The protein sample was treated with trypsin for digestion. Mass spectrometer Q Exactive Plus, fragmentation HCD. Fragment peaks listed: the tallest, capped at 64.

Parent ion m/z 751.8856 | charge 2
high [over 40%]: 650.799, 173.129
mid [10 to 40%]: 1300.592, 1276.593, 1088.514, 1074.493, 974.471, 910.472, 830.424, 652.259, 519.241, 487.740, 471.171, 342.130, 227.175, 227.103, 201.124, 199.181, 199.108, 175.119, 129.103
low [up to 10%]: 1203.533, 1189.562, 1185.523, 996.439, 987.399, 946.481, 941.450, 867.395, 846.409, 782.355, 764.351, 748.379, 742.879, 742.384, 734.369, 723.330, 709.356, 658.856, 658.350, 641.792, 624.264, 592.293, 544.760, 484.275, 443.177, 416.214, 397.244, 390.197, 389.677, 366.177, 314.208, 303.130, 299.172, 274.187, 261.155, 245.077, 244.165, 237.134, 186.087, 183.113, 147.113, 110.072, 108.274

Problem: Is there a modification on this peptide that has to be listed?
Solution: Yes, list oxidation on M9.

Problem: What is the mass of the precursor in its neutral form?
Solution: It comes to 1501.757 Da, via (m/z − 1.00728) × 2.

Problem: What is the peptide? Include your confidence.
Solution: LISTNPEQM[Oxidation]QAVR
Reliability: confident, 99%

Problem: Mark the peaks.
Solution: {"175.119": "y(1)", "199.181": "a(2)", "227.175": "b(2)", "274.187": "y(2)", "299.172": "int QAV", "303.130": "int STN", "314.208": "b(3)", "366.177": "y(6)-NH3(2+)", "397.244": "b(4)-H2O", "416.214": "int ISTN", "487.740": "y(8)(2+)", "544.760": "y(9)(2+)", "742.879": "prec-H2O(2+)", "748.379": "y(6)", "910.472": "y(8)-CH4SO", "974.471": "y(8)", "1088.514": "y(9)", "1189.562": "y(10)", "1276.593": "y(11)"}
Further peaks fit a co-eluting peptide: TVPEDEPTIEENK (2+, m/z 750.86): y(1) 147.113, b(2) 201.124, y(2) 261.155, y(3) 390.197, y(4) 519.241, y(7) 830.424, y(9) 1074.493, y(10) 1203.533, y(11) 1300.592